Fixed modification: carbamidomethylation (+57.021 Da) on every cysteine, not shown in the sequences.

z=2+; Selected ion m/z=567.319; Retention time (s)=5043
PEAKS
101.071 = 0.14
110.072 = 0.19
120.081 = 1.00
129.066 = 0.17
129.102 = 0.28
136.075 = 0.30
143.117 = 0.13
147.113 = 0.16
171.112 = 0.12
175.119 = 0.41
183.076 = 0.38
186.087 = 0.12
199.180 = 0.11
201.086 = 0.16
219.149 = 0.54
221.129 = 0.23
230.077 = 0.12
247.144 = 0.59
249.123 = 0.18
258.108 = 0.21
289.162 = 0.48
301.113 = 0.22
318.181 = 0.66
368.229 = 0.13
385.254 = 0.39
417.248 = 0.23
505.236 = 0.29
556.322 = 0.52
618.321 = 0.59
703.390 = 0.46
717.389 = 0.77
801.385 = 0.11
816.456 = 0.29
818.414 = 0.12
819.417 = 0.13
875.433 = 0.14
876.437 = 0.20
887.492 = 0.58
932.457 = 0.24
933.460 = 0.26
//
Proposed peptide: unassigned

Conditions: The analysed material came from Mus musculus. Experimental condition: genotype: wild type; material: bladder; extract: integral membrane fraction (carbonate-extracted); time: adult. Proteins were subjected to digestion with trypsin.